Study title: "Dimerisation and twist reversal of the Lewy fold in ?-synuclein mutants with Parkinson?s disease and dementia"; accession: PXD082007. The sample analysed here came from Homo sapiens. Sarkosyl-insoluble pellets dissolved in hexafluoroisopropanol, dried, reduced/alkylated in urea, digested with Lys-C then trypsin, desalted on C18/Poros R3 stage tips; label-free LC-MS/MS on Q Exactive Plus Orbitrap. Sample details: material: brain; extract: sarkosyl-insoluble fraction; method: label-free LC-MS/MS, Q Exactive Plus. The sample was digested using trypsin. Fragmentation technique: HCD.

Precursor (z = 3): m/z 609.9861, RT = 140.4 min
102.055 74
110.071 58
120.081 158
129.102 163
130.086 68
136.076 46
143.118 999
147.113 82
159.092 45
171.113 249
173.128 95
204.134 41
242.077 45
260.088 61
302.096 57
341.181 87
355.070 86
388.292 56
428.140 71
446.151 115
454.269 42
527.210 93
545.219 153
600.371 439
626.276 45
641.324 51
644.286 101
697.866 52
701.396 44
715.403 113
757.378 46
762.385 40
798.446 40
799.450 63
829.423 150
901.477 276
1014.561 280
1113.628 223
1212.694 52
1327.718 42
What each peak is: 143.118 = a2, 600.371 = y5, 1014.561 = y8, 901.477 = y7, 171.113 = b2, 1113.628 = y9, 129.102 = y1-H2O, 829.423 = y15²⁺, 715.403 = y6, 341.181 = int(PDK), 147.113 = y1, 130.086 = y1-NH3, 260.088 = int(GSD), 302.096 = int(DAD), 388.292 = y3, 1212.694 = y10, 242.077 = int(GSD-H2O), 159.092 = imm(W), 1327.718 = y11, 454.269 = int(PDKL)
Rank 1: AVGSDADVVIWDPDKLK
Probability: 99%
Modified residues: none
Monoisotopic mass: 1826.9414 Da
Error: -2.7 ppm
Intensity explained: 71%
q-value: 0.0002
Source protein: Dihydropyrimidinase-related protein 1 (CRMP1, Q14194)
Location: 402-418
Species: Homo sapiens
Termini: one end was not made by the enzyme
Residues whose order the peaks leave open: A1-V2, G3-A6, P13-D14, K15-L16